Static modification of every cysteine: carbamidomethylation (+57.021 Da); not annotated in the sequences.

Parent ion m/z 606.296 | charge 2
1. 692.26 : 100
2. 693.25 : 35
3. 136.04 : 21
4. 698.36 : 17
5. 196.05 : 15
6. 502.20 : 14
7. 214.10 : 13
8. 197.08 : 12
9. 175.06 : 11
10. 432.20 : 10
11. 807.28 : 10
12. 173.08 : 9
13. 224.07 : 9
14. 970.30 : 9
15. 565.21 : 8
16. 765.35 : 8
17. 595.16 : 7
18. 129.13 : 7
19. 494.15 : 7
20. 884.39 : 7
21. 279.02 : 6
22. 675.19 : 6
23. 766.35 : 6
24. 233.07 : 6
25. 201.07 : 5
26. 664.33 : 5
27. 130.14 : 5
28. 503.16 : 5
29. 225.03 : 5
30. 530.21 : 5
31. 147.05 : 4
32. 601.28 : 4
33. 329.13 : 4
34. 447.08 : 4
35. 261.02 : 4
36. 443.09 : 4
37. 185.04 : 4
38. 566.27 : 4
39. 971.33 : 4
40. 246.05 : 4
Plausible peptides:
#1 QLYDPYWAR (firm, 99%)
Backbone bonds with an ion: 7 of 8; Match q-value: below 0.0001; Neutral mass: 1210.577 Da; Order not fixed by the main ion series: Q1-L2
Labelled peaks:
- y1 +R, 175.06
- y2 +A, 246.05
- y3 +W, 432.20
- y4 +Y, 595.16
- y5 +P, 692.26
- y6 +D, 807.28
- y7 +Y, 970.30
- y5-NH3, 675.19
- b2-H2O, 224.07
- b4-H2O, 502.20
- a2, 214.10
- immonium Y, 136.04
- y5 iso1, 693.25
- y7 iso1, 971.33

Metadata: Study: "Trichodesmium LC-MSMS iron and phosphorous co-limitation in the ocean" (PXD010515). The origin of the sample is Trichodesmium erythraeum IMS101. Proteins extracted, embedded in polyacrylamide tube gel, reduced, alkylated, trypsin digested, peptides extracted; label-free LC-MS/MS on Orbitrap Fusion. Enzymatic digestion was performed using trypsin. MS used: Orbitrap Fusion. Fragment masses are of low resolution, good to about 0.5 m/z.